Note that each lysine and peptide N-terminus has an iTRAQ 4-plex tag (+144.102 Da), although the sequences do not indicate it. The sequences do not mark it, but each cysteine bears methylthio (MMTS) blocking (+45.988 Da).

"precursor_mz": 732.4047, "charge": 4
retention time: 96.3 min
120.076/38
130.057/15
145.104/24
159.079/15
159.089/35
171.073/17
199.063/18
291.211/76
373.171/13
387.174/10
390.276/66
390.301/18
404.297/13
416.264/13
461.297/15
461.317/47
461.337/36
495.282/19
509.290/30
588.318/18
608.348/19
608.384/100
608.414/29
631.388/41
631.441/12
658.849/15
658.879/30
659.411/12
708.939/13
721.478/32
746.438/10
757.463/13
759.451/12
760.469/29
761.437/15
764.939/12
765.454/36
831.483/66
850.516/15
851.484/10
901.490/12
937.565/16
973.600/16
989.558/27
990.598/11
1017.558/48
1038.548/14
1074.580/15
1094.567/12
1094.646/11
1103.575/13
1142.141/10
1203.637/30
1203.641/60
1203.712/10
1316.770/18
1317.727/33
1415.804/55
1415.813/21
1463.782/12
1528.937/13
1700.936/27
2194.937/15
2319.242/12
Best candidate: VKDEAWWLVLGDTSTSELFAVK
Est. probability: 99%
Modified residues: only the fixed ones; Calculated mass: 2925.5853 Da; Bonds covered: 15 of 21; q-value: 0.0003; Stretches of unproven order: V1-A5, G11-D12, S14-T15
Interpreted peaks: 291.21 is y1; 390.28 is y2; 461.32 is y3; 509.29 is b6(2+); 608.38 is y4; 658.88 is b8(2+); 721.48 is y5; 764.94 is b10(2+); 831.48 is b5; 850.52 is y6; 901.49 is b13(2+); 937.57 is y7; 1017.56 is b6; 1094.57 is b17-H2O(2+); 1103.58 is b17(2+); 1203.64 is b7; 1415.80 is b9; 1700.94 is b12; 2319.24 is b18

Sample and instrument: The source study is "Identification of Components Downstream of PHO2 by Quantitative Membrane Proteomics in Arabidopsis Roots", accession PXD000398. The material is from Arabidopsis thaliana. Conditions of this sample: material: root; fraction: SCX fraction 48. Peptides were produced with trypsin as the protease. The instrument in this experiment was TripleTOF 5600.